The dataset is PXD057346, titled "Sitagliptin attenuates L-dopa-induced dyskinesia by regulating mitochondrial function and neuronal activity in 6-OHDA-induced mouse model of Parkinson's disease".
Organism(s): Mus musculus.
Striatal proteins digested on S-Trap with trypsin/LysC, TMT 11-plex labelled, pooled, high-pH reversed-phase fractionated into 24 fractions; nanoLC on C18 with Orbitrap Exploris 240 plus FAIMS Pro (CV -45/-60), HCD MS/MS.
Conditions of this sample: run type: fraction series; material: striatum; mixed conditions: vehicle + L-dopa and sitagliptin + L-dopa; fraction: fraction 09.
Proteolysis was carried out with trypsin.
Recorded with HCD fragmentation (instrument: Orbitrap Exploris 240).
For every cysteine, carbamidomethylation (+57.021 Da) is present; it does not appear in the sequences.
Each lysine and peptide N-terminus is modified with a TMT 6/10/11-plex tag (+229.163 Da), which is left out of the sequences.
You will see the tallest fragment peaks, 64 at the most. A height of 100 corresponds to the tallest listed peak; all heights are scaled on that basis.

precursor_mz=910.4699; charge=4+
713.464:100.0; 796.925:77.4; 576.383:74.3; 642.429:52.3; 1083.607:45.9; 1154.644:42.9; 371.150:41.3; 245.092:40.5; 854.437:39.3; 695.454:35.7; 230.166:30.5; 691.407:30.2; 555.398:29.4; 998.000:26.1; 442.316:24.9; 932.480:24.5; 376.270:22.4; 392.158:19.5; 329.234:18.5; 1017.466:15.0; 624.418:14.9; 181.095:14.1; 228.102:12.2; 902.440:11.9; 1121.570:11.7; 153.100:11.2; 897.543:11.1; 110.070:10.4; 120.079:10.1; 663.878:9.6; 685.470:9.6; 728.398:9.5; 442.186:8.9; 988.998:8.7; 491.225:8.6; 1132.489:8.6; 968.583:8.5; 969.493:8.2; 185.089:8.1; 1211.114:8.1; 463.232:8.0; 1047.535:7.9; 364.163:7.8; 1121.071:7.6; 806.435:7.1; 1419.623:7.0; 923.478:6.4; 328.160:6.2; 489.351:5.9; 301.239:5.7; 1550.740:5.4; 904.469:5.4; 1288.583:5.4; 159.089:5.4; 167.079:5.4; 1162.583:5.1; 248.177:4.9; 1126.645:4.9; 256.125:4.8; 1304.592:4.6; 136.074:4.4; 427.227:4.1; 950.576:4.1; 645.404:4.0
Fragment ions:
376.270  y1
489.351  y2
576.383  y3
691.407  y4
806.435  y5
969.493  y6
663.878  y7 2+
728.398  y8 2+
796.925  y9 2+
854.437  y10 2+
932.480  y12 2+
998.000  y13 2+
1047.535  y14 2+
1121.071  y15 2+
329.234  b1
442.316  b2
555.398  b3
642.429  b4
713.464  b5
897.543  b7
968.583  b8
1083.607  b9
1154.644  b10
923.478  y12-H2O 2+
988.998  y13-H2O 2+
624.418  b4-H2O
695.454  b5-H2O
950.576  b8-H2O
301.239  a1
685.470  a5
1126.645  a10
167.079  int PS-H2O
185.089  int PS
245.092  int PM[Oxidation]
256.125  int SAP
371.150  int PSAD
392.158  int PM[Oxidation]F
442.186  int PSADA
491.225  int PM[Oxidation]FV
110.070  imm. H
120.079  imm. F
136.074  imm. Y
230.166  tag ion
1121.570  y15 2+ M+1
Possible peptides:
- VIISAPSADAPM[Oxidation]FVMGVN[Deamidated]HEKYDN[Deamidated]SLK	highly likely
Modified residues: oxidation on M12, deamidation on N18 and deamidation on N24
Molecular formula: C154[13C]12H263N34[15N]3O49S2
Explained intensity: 86%
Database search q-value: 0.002
Measured neutral mass: 3637.850 Da
Residues whose order the peaks leave open: P6-S7, P11-M12, G16-V17